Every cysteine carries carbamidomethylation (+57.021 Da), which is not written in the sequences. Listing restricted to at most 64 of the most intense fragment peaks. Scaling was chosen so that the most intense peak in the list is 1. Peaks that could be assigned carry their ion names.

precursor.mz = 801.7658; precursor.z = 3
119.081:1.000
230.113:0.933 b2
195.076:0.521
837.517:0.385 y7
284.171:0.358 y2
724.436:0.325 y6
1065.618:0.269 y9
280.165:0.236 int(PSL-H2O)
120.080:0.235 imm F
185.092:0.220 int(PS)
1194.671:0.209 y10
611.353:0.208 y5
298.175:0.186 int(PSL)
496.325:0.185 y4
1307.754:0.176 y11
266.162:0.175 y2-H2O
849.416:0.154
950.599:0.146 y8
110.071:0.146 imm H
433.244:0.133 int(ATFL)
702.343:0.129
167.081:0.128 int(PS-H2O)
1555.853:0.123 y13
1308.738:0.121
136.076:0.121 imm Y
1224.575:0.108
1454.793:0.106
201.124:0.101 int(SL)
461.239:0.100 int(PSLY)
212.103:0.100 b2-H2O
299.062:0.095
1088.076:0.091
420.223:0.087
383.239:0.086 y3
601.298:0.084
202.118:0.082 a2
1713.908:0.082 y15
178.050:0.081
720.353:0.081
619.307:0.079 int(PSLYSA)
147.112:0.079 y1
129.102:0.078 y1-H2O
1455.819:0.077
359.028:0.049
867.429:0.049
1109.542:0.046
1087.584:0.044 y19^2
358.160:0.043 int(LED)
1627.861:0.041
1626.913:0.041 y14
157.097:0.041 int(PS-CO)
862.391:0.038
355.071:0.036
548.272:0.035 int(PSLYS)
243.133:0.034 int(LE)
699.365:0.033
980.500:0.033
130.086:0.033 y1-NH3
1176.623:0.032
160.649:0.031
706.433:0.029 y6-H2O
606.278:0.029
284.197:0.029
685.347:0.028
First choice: TQPSLYSATFLEDIIIDLVHK
How sure: 99%
Calculated monoisotopic mass: 2402.2733 Da | Error: +0.9 ppm | Backbone bonds with an ion: 15 of 20 | Precursor neutral mass: 2402.276 Da

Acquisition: The sample material stems from Homo sapiens. The sample: material: ejaculated spermatozoa. Peptides were generated by digestion with trypsin. Precursors were fragmented using HCD.